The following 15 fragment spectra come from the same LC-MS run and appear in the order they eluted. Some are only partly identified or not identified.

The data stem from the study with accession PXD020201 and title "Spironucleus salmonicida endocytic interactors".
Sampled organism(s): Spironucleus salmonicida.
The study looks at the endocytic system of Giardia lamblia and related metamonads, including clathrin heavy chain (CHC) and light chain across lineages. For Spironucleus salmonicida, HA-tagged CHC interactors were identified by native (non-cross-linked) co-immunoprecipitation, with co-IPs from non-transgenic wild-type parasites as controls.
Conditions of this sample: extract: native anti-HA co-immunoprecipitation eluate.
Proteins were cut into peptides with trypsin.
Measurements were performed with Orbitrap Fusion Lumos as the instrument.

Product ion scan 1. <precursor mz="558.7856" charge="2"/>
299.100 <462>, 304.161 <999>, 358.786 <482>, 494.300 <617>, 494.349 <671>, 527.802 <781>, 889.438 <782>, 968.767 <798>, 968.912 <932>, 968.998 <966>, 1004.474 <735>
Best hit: INDNLKDER 0.60
Measured neutral mass: 1115.557 Da
Fragment annotation:
  304.161 y2
  889.438 y7

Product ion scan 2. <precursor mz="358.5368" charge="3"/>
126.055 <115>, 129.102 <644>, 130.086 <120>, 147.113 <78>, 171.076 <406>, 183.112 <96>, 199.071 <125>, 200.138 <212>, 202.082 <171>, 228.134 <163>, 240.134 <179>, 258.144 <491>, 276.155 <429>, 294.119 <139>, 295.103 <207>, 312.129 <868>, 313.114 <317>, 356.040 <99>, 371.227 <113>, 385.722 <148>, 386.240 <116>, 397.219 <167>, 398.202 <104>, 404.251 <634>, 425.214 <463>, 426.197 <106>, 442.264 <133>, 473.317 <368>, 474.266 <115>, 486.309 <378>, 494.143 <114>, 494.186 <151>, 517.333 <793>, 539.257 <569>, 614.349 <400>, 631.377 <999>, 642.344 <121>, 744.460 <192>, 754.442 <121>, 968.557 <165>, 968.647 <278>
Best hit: QSNLNIKEK 0.99
Formula: C45H80N14O16 | Error: +0.8 ppm | Bond coverage: 6 of 8 | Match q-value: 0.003 | Measured neutral mass: 1072.589 Da
Fragment annotation:
  129.102 y1-H2O
  130.086 y1-NH3
  147.113 y1
  199.071 b2-NH3
  200.138 NL-CO internal
  202.082 SN internal
  228.134 NL internal
  258.144 y2-H2O
  276.155 y2
  312.129 b3-H2O
  313.114 b3-NH3
  371.227 IKE internal
  386.240 y3-H2O
  404.251 y3
  425.214 b4-H2O
  426.197 b4-NH3
  517.333 y4
  539.257 b5-H2O
  614.349 y5-NH3
  631.377 y5
  744.460 y6

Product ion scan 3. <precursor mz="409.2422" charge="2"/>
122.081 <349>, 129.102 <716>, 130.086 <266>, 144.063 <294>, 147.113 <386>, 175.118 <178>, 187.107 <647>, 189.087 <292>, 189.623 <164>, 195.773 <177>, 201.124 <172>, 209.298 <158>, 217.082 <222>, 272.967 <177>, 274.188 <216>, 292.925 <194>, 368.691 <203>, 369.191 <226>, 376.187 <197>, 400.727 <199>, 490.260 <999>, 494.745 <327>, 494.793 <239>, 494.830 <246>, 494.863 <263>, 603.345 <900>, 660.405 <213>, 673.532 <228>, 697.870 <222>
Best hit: no confident match
Measured neutral mass: 816.470 Da

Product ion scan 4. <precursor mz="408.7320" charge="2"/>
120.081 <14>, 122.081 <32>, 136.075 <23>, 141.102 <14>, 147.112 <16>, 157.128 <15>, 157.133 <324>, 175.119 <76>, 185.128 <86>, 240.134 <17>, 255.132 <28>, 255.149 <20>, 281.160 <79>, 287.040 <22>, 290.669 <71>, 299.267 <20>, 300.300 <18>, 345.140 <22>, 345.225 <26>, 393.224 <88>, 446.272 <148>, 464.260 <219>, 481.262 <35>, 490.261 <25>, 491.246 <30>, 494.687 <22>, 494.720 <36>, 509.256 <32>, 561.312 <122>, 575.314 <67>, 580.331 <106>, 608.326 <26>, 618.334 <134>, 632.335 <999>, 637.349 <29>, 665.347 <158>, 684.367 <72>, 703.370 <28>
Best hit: AIGETGIR 0.90
Formula: C34H61N11O12 | Error: -0.8 ppm | Bond coverage: 5 of 7 | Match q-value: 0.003 | Measured neutral mass: 815.449 Da
Fragment annotation:
  157.133 a2
  175.119 y1
  185.128 b2
  345.140 GETG internal
  345.225 y3
  446.272 y4
  575.314 y5
  632.335 y6
Further peaks fit a co-eluting peptide: AHRGSVGPAAFR (3+, m/z 409.22): y3 393.224, y4 464.260, b5 509.256, y5 561.312, b6 608.326, y6 618.334, b7 665.347

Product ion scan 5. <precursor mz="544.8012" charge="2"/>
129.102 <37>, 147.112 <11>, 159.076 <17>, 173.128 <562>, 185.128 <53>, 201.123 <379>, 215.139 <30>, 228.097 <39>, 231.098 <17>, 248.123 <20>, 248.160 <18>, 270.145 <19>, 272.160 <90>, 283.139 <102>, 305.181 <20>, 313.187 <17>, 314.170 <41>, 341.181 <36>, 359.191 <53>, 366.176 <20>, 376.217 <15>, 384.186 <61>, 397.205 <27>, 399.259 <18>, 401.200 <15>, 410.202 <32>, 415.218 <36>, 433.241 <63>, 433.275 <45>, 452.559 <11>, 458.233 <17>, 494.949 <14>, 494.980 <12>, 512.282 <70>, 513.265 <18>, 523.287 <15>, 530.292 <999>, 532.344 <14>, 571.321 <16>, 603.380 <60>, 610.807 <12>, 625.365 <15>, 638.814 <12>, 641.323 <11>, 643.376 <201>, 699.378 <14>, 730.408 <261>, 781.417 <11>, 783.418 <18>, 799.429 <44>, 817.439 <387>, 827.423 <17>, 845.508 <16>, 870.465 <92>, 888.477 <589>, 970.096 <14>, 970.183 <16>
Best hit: TVAGETPGKTK 0.60
Measured neutral mass: 1087.588 Da
Fragment annotation:
  129.102 y1-H2O
  147.112 y1
  173.128 a2
  201.123 b2
  231.098 ET internal
  248.160 y2
  272.160 b3
  433.275 y4
  799.429 y8-H2O
  817.439 y8
  870.465 y9-H2O
  888.477 y9

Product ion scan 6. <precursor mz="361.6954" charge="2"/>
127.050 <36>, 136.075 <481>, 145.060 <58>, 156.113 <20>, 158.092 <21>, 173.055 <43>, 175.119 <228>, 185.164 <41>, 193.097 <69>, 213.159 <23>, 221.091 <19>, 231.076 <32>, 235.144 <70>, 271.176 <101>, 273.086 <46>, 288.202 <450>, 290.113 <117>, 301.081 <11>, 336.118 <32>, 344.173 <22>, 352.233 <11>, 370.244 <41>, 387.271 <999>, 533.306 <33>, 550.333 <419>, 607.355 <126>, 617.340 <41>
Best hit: none found
Measured neutral mass: 721.376 Da

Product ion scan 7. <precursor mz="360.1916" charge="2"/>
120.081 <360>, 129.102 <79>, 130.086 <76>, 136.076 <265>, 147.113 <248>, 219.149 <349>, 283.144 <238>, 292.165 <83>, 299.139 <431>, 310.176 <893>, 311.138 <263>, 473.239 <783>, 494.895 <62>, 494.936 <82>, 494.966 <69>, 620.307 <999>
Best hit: unknown
Measured neutral mass: 718.369 Da

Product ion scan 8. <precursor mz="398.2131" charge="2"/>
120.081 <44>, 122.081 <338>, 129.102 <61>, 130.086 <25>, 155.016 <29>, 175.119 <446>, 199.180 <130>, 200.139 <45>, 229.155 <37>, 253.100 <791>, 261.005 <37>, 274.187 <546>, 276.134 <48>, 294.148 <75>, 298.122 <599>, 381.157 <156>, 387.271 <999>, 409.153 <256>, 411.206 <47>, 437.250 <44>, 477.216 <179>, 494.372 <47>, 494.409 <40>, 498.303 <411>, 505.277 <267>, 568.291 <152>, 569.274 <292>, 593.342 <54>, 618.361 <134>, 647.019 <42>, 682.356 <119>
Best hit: MAFLSAR 0.40
Measured neutral mass: 794.412 Da
Fragment annotation:
  120.081 imm(F)
  175.119 y1
  593.342 y5

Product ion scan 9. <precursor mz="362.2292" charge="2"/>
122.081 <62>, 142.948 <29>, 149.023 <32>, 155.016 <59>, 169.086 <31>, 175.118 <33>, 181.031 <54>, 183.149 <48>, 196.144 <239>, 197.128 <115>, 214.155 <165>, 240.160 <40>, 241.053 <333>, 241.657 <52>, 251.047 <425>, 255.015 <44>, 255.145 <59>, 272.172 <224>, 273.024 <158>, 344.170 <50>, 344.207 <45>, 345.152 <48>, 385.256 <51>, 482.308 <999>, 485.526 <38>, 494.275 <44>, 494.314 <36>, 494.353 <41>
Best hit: no peptide assigned
Measured neutral mass: 722.444 Da

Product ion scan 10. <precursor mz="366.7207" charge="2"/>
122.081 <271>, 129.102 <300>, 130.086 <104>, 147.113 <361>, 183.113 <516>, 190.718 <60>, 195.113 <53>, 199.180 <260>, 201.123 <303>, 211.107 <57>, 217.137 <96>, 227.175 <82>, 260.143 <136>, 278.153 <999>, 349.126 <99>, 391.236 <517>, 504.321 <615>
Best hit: no confident match
Measured neutral mass: 731.427 Da

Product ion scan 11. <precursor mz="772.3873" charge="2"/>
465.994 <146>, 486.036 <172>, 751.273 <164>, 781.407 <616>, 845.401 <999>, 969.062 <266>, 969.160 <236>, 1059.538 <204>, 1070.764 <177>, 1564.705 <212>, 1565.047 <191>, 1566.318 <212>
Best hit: EVQQTLPEM(+15.99)DLPK 0.60
Measured neutral mass: 1542.760 Da
Fragment annotation:
  781.407 y7-CH4SO
  845.401 y7
  1059.538 y9

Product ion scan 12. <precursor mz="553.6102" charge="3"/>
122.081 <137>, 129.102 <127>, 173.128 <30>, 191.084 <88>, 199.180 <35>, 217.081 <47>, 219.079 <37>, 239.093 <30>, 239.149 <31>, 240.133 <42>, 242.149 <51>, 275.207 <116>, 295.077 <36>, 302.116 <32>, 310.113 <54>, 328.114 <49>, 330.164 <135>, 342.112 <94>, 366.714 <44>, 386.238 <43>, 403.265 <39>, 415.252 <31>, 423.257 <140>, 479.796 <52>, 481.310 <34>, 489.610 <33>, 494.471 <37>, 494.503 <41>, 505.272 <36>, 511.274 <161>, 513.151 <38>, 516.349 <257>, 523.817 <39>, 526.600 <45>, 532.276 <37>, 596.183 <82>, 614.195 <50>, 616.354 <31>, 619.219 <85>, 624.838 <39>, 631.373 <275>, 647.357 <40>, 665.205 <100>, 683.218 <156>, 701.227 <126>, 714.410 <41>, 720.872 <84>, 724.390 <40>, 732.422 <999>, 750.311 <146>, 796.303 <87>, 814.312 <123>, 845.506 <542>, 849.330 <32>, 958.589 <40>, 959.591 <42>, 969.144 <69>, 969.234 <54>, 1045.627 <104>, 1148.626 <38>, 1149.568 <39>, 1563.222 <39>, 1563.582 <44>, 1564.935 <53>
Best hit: none found
Measured neutral mass: 1657.809 Da

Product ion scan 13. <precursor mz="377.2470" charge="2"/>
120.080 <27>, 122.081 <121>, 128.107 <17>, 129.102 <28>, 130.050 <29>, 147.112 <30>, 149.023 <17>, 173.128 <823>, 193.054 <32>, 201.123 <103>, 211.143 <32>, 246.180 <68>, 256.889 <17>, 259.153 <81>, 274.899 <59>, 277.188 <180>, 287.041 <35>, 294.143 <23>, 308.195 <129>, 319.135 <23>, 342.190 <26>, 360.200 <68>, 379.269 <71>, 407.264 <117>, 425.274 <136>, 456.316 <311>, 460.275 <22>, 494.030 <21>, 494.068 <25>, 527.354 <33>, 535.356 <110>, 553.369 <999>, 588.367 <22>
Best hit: unassigned
Measured neutral mass: 752.479 Da

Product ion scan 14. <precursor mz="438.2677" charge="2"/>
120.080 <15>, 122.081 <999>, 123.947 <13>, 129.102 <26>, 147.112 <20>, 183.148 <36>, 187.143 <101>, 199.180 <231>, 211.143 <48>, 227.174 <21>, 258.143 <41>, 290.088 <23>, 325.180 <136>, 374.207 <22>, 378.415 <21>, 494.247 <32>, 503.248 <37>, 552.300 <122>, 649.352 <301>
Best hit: LIPLYEK 0.50
Measured neutral mass: 874.521 Da
Fragment annotation:
  129.102 y1-H2O
  147.112 y1
  199.180 a2
  227.174 b2
  258.143 y2-H2O
  325.180 y5++
  374.207 PLY internal
  503.248 PLYE internal
  552.300 y4
  649.352 y5

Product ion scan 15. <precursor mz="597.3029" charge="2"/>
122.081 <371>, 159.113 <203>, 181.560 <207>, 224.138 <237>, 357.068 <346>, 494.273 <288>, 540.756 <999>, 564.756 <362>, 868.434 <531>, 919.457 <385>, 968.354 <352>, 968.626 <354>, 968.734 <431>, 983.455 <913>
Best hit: LPDSQLFM(+15.99)AR 0.85
Formula: C52H84N14O16S | Error: +0.2 ppm | Bond coverage: 3 of 9 | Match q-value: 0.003 | Measured neutral mass: 1192.591 Da
Fragment annotation:
  540.756 y9++
  868.434 y7
  919.457 y8-CH4SO
  983.455 y8